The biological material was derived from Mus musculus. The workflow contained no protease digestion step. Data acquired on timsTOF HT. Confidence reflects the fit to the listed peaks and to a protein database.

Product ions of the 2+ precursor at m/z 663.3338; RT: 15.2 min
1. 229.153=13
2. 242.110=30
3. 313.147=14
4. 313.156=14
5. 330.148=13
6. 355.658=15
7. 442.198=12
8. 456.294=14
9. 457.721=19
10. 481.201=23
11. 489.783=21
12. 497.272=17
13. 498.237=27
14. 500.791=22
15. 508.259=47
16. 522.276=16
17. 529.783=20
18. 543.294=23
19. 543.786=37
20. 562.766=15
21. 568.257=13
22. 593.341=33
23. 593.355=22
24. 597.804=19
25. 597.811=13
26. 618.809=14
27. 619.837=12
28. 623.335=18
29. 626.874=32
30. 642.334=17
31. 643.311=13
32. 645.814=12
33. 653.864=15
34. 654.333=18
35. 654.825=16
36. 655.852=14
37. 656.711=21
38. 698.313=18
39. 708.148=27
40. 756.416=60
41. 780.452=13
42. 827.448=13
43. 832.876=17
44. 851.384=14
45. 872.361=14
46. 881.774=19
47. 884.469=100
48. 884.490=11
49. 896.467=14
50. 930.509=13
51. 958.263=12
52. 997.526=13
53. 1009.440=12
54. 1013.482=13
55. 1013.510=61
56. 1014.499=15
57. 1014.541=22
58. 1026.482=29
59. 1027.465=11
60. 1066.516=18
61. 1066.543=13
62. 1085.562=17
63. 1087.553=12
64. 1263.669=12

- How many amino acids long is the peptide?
  Residue count: 12.

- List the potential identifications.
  {"(+42.01)-AQAEGAYHRPLA": "secure"}

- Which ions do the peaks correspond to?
  456.294	y(4)
593.355	y(5) +H
756.416	y(6) +Y
827.448	y(7) +A
884.469	y(8) +G
1013.510	y(9) +E
242.110	b(2) +(+42.01)-AQ
313.147	b(3) +A
442.198	b(4) +E
1026.482	b(9)
618.809	b(11)^2 +PL
1066.543	y(10)-H2O
597.804	y(11)-H2O^2
481.201	b(5)-H2O
1009.440	b(9)-NH3
654.333	precursor-H2O^2
654.825	precursor-NH3^2

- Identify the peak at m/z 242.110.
  The ion b(2) gives the peak at m/z 242.110; it corresponds to the first 2 residues (AQ), charge 1+.